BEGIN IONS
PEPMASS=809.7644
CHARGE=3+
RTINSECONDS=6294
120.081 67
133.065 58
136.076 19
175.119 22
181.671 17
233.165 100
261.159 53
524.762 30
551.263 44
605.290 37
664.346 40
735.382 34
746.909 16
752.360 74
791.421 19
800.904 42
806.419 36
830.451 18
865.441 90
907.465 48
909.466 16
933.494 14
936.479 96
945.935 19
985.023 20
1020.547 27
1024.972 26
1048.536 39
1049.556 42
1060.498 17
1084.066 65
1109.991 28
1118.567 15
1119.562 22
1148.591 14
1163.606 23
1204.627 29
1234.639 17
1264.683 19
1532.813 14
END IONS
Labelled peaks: immonium F 120.081 | y(1)+ 175.119 | a(2)+ 233.165 | b(2)+ 261.159 | y(5)+ 605.290 | y(6)+ 752.360 | y(7)+ 865.441 | y(8)+ 936.479 | y(22)++ 1048.536 | y(9)+ 1049.556 | y(23)++ 1084.066 | b(24)-NH3++ 1118.567 | y(10)+ 1163.606 | y(11)+ 1234.639 | b(15)+ 1264.683 | y(15)+ 1532.813
Proposed sequence: FLAGAAGVAHGVAAANLALFTEAER
How sure: 90%
Modified residues: none | Chemical formula: C109H171N31O32 | Precursor error: +0.3 ppm | Share of listed intensity explained: 54% | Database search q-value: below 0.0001 | Protein's organism: Mycobacterium tuberculosis | Order not shown by the fragments: F1-L2, G4-H10, G11-A14, T21-E24

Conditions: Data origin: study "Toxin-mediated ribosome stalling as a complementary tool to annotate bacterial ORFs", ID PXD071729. The sample was taken from Mycobacterium tuberculosis H37Rv. The protease used was trypsin. What were the spectra measured on? Orbitrap Eclipse.